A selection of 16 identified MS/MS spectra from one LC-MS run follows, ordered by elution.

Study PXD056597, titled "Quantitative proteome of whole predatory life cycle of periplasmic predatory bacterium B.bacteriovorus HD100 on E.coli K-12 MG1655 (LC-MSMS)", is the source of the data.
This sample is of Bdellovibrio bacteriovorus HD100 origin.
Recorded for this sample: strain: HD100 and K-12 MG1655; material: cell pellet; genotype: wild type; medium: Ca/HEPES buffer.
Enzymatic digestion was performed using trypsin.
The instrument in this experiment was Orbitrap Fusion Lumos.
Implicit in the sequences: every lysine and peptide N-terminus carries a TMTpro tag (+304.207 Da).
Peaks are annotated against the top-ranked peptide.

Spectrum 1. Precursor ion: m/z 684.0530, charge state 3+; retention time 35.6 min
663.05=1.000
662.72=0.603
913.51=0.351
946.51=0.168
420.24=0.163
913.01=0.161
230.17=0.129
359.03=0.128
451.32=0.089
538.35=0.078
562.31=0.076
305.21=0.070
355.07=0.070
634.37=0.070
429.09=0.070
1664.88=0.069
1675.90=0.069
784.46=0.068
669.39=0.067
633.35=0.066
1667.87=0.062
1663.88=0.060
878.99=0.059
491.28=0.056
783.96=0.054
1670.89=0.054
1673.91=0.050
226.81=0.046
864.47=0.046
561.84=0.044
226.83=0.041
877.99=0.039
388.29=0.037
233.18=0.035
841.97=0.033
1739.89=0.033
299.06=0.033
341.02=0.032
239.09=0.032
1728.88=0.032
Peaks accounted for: {"305.21": "whole tag", "420.24": "b1", "451.32": "y1", "491.28": "b2", "538.35": "y2", "561.84": "b6^2", "562.31": "b3", "633.35": "b4", "662.72": "precursor-64^3", "663.05": "precursor-64^3+i", "864.47": "y5-64"}
Proposed peptide: DAAAGKNEM(+15.99)SK
Confidence in the match: 90%
Precursor error: +1.2 ppm | Protein match: Peptidyl-prolyl cis-trans isomerase (fkpA, Q6MK44) | Residues whose order the peaks leave open: G5-K6, N7-M9

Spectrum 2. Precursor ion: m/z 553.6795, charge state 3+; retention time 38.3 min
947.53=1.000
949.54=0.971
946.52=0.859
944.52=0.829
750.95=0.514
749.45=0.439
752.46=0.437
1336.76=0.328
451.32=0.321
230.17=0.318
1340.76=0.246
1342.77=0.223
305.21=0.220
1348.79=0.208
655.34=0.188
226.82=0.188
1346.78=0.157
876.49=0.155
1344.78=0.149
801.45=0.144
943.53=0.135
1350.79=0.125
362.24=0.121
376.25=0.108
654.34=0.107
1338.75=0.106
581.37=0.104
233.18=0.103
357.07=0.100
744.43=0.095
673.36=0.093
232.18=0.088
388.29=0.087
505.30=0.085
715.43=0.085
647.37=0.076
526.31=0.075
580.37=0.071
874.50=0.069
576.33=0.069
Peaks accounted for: {"305.21": "whole tag", "376.25": "b1", "451.32": "y1", "505.30": "b2", "576.33": "b3", "647.37": "b4"}
Proposed peptide: AEAAEKK
Confidence in the match: 90%
Precursor error: -1.1 ppm | Protein match: Acyl-coenzyme A dehydrogenase (Bd2174, Q6ML47) | Residues whose order the peaks leave open: E5-K6

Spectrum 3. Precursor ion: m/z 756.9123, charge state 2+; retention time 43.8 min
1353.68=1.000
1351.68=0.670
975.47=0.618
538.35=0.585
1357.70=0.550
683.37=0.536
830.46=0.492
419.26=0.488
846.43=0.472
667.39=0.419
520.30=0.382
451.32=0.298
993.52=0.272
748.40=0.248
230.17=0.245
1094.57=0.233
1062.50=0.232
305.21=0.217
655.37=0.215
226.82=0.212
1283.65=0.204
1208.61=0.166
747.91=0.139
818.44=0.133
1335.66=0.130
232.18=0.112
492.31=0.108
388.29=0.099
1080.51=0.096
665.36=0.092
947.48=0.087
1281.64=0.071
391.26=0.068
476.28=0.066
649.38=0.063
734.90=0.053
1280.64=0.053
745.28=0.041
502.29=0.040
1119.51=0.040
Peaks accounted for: {"305.21": "whole tag", "391.26": "a1", "419.26": "b1", "451.32": "y1", "492.31": "a2", "502.29": "b2-18", "520.30": "b2", "538.35": "y2", "649.38": "y3-18", "655.37": "a3", "665.36": "b3-18", "667.39": "y3", "683.37": "b3", "747.91": "precursor-18^2", "748.40": "precursor-17^2", "818.44": "a4", "830.46": "y4", "846.43": "b4", "947.48": "a5", "975.47": "b5", "993.52": "y5", "1062.50": "b6", "1094.57": "y6"}
Proposed peptide: NTYYESK
Confidence in the match: 99%
Precursor error: -1.1 ppm | Protein match: PLD phosphodiesterase domain-containing protein (Bd3603, Q6MHE6) | Residues whose order the peaks leave open: none

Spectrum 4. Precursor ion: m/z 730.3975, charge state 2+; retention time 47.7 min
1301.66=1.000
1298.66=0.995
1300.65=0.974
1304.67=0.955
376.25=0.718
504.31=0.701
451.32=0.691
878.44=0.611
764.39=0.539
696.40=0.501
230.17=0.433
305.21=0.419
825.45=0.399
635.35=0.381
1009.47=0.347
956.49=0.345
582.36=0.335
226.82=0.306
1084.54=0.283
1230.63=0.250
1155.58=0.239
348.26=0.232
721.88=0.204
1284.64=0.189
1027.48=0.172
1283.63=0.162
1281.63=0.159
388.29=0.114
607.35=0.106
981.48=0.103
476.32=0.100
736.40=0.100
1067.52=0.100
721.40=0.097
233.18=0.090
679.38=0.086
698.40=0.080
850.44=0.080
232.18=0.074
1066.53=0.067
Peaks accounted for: {"305.21": "whole tag", "348.26": "a1", "376.25": "b1", "451.32": "y1", "476.32": "a2", "504.31": "b2", "582.36": "y2", "607.35": "a3", "635.35": "b3", "679.38": "y3-17", "696.40": "y3", "721.40": "precursor-18^2", "721.88": "precursor-17^2", "736.40": "a4", "764.39": "b4", "825.45": "y4", "850.44": "a5", "878.44": "b5", "956.49": "y5", "981.48": "a6", "1009.47": "b6", "1066.53": "y6-18", "1067.52": "y6-17", "1084.54": "y6"}
Proposed peptide: AQMENMK
Confidence in the match: 99%
Precursor error: -1.1 ppm | Protein match: Uncharacterized protein (Bd1719, Q6MMB7) | Residues whose order the peaks leave open: none

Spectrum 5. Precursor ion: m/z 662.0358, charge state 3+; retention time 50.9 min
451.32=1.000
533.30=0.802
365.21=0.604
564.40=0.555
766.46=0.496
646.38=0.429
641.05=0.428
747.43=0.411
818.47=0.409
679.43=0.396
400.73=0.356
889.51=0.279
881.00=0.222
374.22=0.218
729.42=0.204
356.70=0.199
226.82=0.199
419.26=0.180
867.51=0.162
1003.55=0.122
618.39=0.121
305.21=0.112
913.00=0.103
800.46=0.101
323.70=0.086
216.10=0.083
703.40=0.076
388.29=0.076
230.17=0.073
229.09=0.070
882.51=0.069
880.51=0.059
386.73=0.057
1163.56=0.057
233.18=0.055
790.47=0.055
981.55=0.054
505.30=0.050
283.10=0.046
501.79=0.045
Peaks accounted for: {"216.10": "internal NT", "229.09": "internal NN", "305.21": "whole tag", "419.26": "b1", "451.32": "y1", "505.30": "a2", "533.30": "b2", "564.40": "y2", "618.39": "a3", "646.38": "b3", "679.43": "y3", "729.42": "b4-18", "747.43": "b4", "766.46": "y4", "790.47": "a5", "800.46": "b5-18", "818.47": "b5", "867.51": "y5", "889.51": "b6", "981.55": "y6", "1003.55": "b7"}
Proposed peptide: NNLTAANNTSDLK
Confidence in the match: 99%
Precursor error: -1.3 ppm | Protein match: Putative Flp pilus-assembly TadG-like N-terminal domain-containing protein (Bd0148, Q6MRD9) | Residues whose order the peaks leave open: none

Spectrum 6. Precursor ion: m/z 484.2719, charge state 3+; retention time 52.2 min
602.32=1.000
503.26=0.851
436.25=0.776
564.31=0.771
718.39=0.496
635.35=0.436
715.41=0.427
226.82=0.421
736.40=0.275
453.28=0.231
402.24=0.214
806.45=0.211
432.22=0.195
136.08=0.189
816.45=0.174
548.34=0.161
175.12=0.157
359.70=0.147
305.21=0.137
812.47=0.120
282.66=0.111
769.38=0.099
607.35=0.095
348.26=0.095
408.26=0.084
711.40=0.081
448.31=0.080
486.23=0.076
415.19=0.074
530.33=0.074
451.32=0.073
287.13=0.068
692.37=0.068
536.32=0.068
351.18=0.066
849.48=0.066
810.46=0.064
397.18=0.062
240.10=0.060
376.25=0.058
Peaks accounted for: {"175.12": "y1", "287.13": "y2-17", "305.21": "whole tag", "408.26": "a1", "415.19": "y3-17", "432.22": "y3", "436.25": "b1", "486.23": "y4-17", "503.26": "y4", "536.32": "a2", "564.31": "b2", "602.32": "y5", "607.35": "a3", "635.35": "b3", "715.41": "y6", "718.39": "b4-18", "736.40": "b4", "816.45": "y7", "849.48": "b5"}
Proposed peptide: MQATLVAQER
Confidence in the match: 99%
Precursor error: +0.3 ppm | Protein match: histidine kinase (Bd3750, Q6MH15) | Residues whose order the peaks leave open: Q8-E9

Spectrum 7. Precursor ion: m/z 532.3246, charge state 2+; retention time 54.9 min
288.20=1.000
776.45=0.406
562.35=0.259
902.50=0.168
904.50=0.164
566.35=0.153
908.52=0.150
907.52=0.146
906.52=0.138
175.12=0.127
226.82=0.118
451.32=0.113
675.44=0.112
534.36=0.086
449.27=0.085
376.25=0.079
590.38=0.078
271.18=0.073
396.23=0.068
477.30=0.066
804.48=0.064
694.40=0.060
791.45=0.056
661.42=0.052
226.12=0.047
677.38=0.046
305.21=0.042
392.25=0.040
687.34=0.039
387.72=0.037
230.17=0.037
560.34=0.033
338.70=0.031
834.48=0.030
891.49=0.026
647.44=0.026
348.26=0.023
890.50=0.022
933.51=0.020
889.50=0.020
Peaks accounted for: {"175.12": "y1", "271.18": "y2-17", "288.20": "y2", "305.21": "whole tag", "348.26": "a1", "376.25": "b1", "477.30": "b2", "590.38": "b3", "661.42": "b4", "776.45": "b5"}
Proposed peptide: ATLADLR
Confidence in the match: 98%
Precursor error: -1.1 ppm | Protein match: DUF4340 domain-containing protein (Bd1026, Q6MP40) | Residues whose order the peaks leave open: none
Further peaks fit a co-eluting peptide: SGLIEPQDK, charge 3, m/z 532.31; its peaks: b2 449.27, y1 451.32, b3 562.35, y2 566.35, b4 675.44, y3 694.40, y4 791.45, b5 804.48

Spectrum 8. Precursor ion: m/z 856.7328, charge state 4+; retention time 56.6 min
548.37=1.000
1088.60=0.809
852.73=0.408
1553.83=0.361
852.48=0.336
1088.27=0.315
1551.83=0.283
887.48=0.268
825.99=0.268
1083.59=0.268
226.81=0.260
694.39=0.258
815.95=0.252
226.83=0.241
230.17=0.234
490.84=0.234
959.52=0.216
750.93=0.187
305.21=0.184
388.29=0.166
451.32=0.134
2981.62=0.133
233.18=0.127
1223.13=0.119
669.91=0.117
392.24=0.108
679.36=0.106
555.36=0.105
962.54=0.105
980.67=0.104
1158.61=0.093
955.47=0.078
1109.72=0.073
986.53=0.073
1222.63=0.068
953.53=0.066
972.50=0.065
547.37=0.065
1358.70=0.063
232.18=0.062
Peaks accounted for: {"305.21": "whole tag", "392.24": "b1", "451.32": "y1", "490.84": "y3^2", "548.37": "y2", "555.36": "y4^2", "669.91": "y6^2", "679.36": "b4", "694.39": "b7^2", "750.93": "b8^2", "825.99": "y9^2", "852.48": "precursor-17^4", "852.73": "precursor-17^4+i", "887.48": "b11^2", "953.53": "y12-18^2", "955.47": "b6", "959.52": "b18^3", "962.54": "y12^2", "980.67": "y3", "986.53": "b13^2", "1109.72": "y4", "1222.63": "b17^2", "1223.13": "b17^2+i"}
Proposed peptide: SGTEEFKLEGSPTNTQEKPK
Confidence in the match: 99%
Precursor error: -0.5 ppm | Protein match: FecR protein domain-containing protein (Bd2405, Q6MKI5) | Residues whose order the peaks leave open: G2-E4, E5-F6, E9-S11, P12-T13, T15-Q16

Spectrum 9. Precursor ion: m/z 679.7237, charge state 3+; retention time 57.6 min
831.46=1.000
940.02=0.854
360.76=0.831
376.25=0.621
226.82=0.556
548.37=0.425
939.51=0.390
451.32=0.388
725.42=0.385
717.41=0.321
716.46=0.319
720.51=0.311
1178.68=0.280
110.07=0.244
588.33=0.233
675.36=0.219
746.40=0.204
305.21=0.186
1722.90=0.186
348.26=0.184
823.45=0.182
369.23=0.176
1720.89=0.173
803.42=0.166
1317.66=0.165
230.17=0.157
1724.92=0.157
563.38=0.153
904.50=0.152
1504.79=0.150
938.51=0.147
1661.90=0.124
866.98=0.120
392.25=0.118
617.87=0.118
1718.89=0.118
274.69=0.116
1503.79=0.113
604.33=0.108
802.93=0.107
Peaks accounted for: {"305.21": "whole tag", "348.26": "a1", "360.76": "y3^2", "376.25": "b1", "451.32": "y1", "588.33": "b3", "675.36": "b4", "720.51": "y3", "725.42": "y12^2", "746.40": "b5", "831.46": "y14^2", "1178.68": "y9", "1317.66": "b12", "1661.90": "y14"}
Proposed peptide: APDSALSGAAGDLRK
Confidence in the match: 99%
Precursor error: -0.9 ppm | Protein match: Outer membrane protein A (ompA, Q6MQT0) | Residues whose order the peaks leave open: P2-D3, S7-D12, L13-R14

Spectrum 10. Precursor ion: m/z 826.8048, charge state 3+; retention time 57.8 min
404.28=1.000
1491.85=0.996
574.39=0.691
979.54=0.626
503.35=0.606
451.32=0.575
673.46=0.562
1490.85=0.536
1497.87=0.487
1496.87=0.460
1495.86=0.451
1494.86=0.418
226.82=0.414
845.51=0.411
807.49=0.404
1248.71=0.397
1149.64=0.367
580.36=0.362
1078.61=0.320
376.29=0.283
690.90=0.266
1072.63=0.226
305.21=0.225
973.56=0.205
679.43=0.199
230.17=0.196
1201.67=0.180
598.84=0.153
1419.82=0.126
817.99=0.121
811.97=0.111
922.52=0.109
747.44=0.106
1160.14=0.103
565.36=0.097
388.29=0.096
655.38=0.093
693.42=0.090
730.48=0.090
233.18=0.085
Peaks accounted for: {"305.21": "whole tag", "451.32": "y1", "565.36": "y2", "598.84": "b6^2", "655.38": "b7^2", "690.90": "b8^2", "693.42": "y3", "747.44": "b9^2", "811.97": "b10^2"}
Proposed peptide: TKGGEDLALEYQNK
Confidence in the match: 90%
Precursor error: -0.9 ppm | Residues whose order the peaks leave open: T1-D6
Further peaks fit a co-eluting peptide: VVAVGDQVEK, charge 2, m/z 826.50; its peaks: b2 503.35, b3 574.39, y2 580.36, b4 673.46, y3 679.43, b5 730.48, y4 807.49, b6 845.51, y5 922.52, b7 973.56, y6 979.54, b8 1072.63, y7 1078.61, y8 1149.64, b9 1201.67, y9 1248.71

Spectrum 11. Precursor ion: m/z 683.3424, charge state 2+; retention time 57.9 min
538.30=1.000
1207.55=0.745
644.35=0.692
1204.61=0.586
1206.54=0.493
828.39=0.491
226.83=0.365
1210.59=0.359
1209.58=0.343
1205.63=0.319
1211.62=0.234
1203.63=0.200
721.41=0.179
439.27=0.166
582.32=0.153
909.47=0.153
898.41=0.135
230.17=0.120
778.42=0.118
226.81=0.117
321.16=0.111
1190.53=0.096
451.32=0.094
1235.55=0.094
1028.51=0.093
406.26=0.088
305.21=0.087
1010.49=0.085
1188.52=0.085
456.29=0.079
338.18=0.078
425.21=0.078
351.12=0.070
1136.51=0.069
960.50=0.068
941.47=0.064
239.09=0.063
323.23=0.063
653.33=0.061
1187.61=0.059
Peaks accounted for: {"305.21": "whole tag", "321.16": "y2-17", "338.18": "y2", "425.21": "y3", "538.30": "y4", "582.32": "b2", "653.33": "y5", "828.39": "b4", "898.41": "y7", "941.47": "b5", "1010.49": "b6-18", "1028.51": "b6"}
Proposed peptide: YNMDLSYR
Confidence in the match: 99%
Precursor error: -1.2 ppm | Protein match: Microtubule binding protein (Bd1167, Q6MNS1) | Residues whose order the peaks leave open: Y7-R8

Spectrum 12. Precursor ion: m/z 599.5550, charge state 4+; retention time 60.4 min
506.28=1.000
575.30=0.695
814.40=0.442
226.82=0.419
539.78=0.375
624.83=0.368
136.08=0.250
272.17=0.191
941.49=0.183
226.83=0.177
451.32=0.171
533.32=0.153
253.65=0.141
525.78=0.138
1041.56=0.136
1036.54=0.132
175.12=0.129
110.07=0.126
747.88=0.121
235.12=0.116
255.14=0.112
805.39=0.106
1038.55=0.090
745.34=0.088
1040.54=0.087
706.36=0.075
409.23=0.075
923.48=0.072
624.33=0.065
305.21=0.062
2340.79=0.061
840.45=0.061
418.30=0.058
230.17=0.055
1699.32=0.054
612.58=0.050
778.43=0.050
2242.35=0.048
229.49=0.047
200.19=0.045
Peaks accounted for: {"110.07": "H immonium", "136.08": "Y immonium", "175.12": "y1", "235.12": "internal PH", "253.65": "y4^2", "255.14": "y2-17", "272.17": "y2", "305.21": "whole tag", "409.23": "y3", "418.30": "b1", "506.28": "y4", "533.32": "b2", "539.78": "b7^2", "575.30": "b8^2", "624.83": "b9^2", "706.36": "b10^2", "747.88": "b11-18^2", "805.39": "b12-18^2", "814.40": "b12^2", "840.45": "b5", "923.48": "b6-18", "941.49": "b6"}
Proposed peptide: IDYSGTHAVYTDYVPHPR
Confidence in the match: 99%
Precursor error: -0.8 ppm | Protein match: Uncharacterized protein (Bd1448, Q6MN17) | Residues whose order the peaks leave open: Y3-G5, T11-D12, Y13-V14

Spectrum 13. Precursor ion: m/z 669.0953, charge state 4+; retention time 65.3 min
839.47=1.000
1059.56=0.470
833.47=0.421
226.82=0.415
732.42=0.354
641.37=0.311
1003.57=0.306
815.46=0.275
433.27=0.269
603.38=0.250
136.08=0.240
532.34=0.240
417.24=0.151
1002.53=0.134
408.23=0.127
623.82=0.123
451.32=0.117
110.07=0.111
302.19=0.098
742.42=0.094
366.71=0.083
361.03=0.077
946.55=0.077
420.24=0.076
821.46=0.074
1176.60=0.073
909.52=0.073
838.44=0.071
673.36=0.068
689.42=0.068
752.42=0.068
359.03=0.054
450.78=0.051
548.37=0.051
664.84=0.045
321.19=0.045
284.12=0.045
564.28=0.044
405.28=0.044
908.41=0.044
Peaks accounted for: {"110.07": "H immonium", "136.08": "Y immonium", "564.28": "y4", "623.82": "b8^2", "664.84": "y11^2", "673.36": "b9^2", "752.42": "b4", "908.41": "y7"}
Proposed peptide: FAQTHIDEVIIGHTNEPEYR
Confidence in the match: 90%
Precursor error: +0.1 ppm | Protein match: Serine protein kinase (prkA, Q6MR70) | Residues whose order the peaks leave open: F1-T4, H5-E8, I10-H13, T14-E16, P17-R20
Further peaks fit a co-eluting peptide: QVAETIGYPTPNLAAR, charge 3, m/z 669.04; its peaks: b2 532.34, b3 603.38, y6 641.37, b4 732.42, y7 742.42, b5 833.47, y8 839.47, b6 946.55, y9 1002.53, b7 1003.57, y10 1059.56

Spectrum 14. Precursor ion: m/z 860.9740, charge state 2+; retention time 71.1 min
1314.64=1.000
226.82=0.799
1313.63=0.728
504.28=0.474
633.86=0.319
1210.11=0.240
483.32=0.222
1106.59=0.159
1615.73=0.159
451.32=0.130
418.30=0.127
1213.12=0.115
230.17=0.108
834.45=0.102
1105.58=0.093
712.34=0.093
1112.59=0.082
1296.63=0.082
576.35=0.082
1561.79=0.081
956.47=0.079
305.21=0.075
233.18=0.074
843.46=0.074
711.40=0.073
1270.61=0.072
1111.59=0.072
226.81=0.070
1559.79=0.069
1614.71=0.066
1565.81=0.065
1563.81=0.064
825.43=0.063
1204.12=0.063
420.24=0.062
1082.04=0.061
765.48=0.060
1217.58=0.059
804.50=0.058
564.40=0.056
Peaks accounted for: {"305.21": "whole tag", "420.24": "b1", "451.32": "y1", "564.40": "y2", "712.34": "b3", "765.48": "y4", "825.43": "b4", "956.47": "b5", "1270.61": "b8"}
Proposed peptide: DYELMNSIK
Confidence in the match: 90%
Precursor error: -1.6 ppm | Protein match: peptidylprolyl isomerase (ppiC, Q6MRQ6) | Residues whose order the peaks leave open: Y2-E3, N6-S7

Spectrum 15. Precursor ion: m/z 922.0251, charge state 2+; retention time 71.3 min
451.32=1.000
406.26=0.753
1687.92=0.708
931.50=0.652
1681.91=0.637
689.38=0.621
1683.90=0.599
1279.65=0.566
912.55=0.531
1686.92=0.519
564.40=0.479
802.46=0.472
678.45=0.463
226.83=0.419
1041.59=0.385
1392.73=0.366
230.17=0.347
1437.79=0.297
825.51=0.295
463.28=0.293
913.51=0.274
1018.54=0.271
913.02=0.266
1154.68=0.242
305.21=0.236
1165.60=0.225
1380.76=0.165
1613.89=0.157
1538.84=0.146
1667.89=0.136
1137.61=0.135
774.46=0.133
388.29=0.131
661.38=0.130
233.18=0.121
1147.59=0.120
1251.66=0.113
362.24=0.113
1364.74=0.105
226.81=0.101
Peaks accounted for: {"305.21": "whole tag", "406.26": "b1", "451.32": "y1", "463.28": "b2", "564.40": "y2", "661.38": "a4", "678.45": "y3", "689.38": "b4", "774.46": "a5", "802.46": "b5", "825.51": "y4", "912.55": "y5", "913.02": "precursor-18^2", "913.51": "precursor-17^2", "931.50": "b6", "1018.54": "b7", "1041.59": "y6", "1137.61": "a8", "1147.59": "b8-18", "1154.68": "y7", "1165.60": "b8", "1251.66": "a9", "1279.65": "b9", "1364.74": "a10", "1380.76": "y9", "1392.73": "b10", "1437.79": "y10"}
Proposed peptide: TGPEIESFNIK
Confidence in the match: 99%
Precursor error: -1.5 ppm | Protein match: UDP-N-acetylmuramoylalanine--D-glutamate ligase (murD, Q6MIF8) | Residues whose order the peaks leave open: P3-E4

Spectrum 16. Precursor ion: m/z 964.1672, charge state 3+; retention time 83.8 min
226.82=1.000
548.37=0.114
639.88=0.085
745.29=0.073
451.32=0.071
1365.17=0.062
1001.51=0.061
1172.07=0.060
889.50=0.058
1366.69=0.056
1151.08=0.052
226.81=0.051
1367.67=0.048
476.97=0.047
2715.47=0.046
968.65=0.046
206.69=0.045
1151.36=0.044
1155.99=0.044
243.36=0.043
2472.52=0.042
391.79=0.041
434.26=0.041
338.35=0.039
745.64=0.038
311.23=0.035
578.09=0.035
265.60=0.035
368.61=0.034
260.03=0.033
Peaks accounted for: {"434.26": "b1", "451.32": "y1", "548.37": "y2", "639.88": "y8^2", "889.50": "b6", "1001.51": "y15^2", "1151.08": "y18^2", "1172.07": "b19^2"}
Proposed peptide: EGVALDMGTGFDDFRDLAQPK
Confidence in the match: 90%
Precursor error: -1.0 ppm | Protein match: D-alanyl-D-alanine dipeptidase (aad, Q6MJW2) | Residues whose order the peaks leave open: G2-V3, A4-D6, M7-D13, F14-Q19